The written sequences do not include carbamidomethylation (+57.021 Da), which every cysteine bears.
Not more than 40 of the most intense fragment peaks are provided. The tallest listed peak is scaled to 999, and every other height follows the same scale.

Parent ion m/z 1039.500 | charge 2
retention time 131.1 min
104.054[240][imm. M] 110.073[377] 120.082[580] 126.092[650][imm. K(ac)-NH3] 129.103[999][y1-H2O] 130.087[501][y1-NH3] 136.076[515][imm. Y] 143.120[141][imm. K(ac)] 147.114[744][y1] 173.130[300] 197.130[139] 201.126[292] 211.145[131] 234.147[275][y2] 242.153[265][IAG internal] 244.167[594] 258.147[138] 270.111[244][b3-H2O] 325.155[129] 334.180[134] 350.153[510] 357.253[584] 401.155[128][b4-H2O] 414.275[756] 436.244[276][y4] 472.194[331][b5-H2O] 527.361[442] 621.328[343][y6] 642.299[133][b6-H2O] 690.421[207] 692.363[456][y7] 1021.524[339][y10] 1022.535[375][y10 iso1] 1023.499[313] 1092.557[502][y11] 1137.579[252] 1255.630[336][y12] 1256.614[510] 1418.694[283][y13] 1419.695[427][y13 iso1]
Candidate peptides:
1. EASMAK(ac)YYASEIAGQTTSK (prob. 98%)
PTMs: acetylation on K6 | Chemical formula: C89H140N22O33S | Theoretical neutral mass: 2076.9674 Da | Cleavages seen: 9 of 18 | Observed mass: 2076.985 Da

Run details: Organism(s): Homo sapiens. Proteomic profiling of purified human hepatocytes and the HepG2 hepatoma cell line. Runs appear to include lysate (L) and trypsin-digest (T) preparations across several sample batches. Conditions of this sample: method: Q Exactive, LC-MS/MS. The peptides come from proteins digested with trypsin. Spectra were acquired by HCD fragmentation.